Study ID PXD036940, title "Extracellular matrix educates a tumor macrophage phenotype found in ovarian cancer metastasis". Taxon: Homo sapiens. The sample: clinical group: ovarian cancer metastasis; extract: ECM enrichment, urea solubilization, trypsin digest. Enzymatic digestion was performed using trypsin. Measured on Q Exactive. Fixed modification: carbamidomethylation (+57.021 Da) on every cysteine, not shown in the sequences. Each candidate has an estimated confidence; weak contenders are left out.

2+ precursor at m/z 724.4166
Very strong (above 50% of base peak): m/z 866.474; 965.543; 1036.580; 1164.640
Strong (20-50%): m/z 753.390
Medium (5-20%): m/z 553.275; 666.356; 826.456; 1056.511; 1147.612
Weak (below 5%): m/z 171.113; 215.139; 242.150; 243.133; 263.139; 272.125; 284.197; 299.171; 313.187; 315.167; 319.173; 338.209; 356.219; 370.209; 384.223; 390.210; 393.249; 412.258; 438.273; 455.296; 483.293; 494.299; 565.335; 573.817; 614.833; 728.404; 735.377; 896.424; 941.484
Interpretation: VAIQAVLSLYASGR, 0.99
Modified residues: none | Formula: C65H110N18O19 | Calculated monoisotopic mass: 1446.8195 Da | Precursor error: -0.6 ppm | Share of listed intensity explained: 87% | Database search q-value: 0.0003 | Observed mass: 1446.819 Da | Cleavage: one end was not made by the enzyme | Order taken from the database: V1-A2, S12-R14
Peak annotations: {"y10": 1036.580, "y8": 866.474, "y9": 965.543, "y11": 1164.640, "y7": 753.390, "y11-NH3": 1147.612, "y6": 666.356, "y5": 553.275, "b5": 483.293, "y11-H2O^2+": 573.817, "int. AIQ": 313.187, "b6-NH3": 565.335, "int. IQ": 242.150, "int. AIQA": 384.223, "y4": 390.210, "int. QAV": 299.171, "b2": 171.113, "y7-H2O": 735.377, "b4": 412.258, "b3": 284.197, "y3": 319.173, "a5": 455.296}